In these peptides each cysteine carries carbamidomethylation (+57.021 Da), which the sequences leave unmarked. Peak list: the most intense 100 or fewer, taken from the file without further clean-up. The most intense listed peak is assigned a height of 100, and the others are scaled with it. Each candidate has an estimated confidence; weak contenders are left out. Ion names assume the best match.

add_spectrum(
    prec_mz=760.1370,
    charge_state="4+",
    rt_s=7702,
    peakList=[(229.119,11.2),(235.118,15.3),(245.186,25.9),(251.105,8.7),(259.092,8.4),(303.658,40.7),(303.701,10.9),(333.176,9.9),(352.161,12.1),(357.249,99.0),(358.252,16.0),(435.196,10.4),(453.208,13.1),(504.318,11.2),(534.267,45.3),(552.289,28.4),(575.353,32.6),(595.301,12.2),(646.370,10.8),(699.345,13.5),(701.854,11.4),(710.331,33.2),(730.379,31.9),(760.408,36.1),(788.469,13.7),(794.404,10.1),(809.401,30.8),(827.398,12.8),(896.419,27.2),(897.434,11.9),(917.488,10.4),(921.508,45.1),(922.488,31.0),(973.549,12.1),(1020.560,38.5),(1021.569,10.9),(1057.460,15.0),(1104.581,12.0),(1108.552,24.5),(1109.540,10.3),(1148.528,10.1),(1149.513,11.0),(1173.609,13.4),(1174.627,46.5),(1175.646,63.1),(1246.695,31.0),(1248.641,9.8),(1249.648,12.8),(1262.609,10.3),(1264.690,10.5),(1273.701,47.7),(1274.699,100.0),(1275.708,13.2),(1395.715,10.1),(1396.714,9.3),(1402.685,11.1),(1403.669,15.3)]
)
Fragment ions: 357.249 = y3; 534.267 = b5-H2O; 575.353 = y5; 809.401 = b7-H2O; 896.419 = b8-H2O; 358.252 = y3+i; 788.469 = y7; 699.345 = b6; 453.208 = b4; 827.398 = b7; 352.161 = b3; 504.318 = y4; 1264.690 = y11; 435.196 = b4-H2O; 1148.528 = b10; 1395.715 = y12; 1396.714 = y12+i
Top hit: DVHTVFQSYALFPHMTVFENVAFPLK
Probability: 90%
Mods: none
Elemental formula: C145H209N33O37S
Error: -0.6 ppm
Bonds covered: 11 of 25
Protein: Spermidine/putrescine import ATP-binding protein PotA (potA, Q8DUF7)
Organism: Streptococcus mutans
Precursor neutral mass: 3036.519 Da
Order not shown by the fragments: D1-H3, V5-F6, S8-A10, L11-H14, T16-E19, N20-V21, P24-K26

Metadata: Species sampled: Streptococcus mutans serotype C. Experimental condition: material: cytoplasmic membrane; medium: Terleckyj defined medium; genotype: wild type. The proteins underwent trypsin digestion. The mass spectrometer was Q Exactive HF.